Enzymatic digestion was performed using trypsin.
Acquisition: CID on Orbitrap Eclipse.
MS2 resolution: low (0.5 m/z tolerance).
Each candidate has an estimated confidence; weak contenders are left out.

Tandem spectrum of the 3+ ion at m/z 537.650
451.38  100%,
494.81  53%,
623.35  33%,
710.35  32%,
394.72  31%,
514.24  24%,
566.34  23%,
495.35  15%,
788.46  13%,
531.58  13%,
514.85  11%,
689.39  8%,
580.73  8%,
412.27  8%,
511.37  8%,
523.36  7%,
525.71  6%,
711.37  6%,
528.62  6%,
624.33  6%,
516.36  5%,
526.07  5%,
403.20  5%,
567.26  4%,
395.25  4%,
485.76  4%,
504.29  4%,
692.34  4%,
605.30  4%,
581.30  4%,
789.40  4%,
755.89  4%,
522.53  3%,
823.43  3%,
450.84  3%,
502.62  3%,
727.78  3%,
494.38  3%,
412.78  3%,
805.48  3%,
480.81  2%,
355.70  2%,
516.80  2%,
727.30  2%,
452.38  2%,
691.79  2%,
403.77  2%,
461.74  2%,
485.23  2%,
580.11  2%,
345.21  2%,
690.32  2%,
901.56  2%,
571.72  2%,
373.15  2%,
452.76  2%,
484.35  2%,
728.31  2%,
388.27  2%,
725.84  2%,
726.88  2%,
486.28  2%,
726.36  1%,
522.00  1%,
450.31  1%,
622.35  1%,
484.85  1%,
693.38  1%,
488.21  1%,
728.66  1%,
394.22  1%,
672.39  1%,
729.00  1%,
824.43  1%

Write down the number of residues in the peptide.
It contains 11 residues.

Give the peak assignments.
566.34 (y_2), 623.35 (y_3), 710.35 (y_4), 823.43 (y_5), 412.27 (y_5++), 461.74 (y_6++), 504.29 (b_3), 689.39 (b_5), 788.46 (b_6), 394.72 (b_6++), 494.81 (b_8++), 580.73 (b_10++), 692.34 (y_4-H2O), 514.24 (b_9-H2O++), 451.38 (y_1 or b_7++), 531.58 (prec-H2O+++), 567.26 (y_2 isotope), 624.33 (y_3 isotope), 690.32 (b_5 isotope), 693.38 (y_4-H2O isotope), 711.37 (y_4 isotope), 789.40 (b_6 isotope), 824.43 (y_5 isotope)

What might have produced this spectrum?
{"[+304.2071]-AAGGQVLSGDK[+304.2071]": "confident, 99%"}

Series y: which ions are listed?
y2, y3, y4, y5 and y6.

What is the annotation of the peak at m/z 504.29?
m/z 504.29: b_3, the first 3 residues (AAG), charge 1+.

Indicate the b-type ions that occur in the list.
b3, b5, b6, b8 and b10.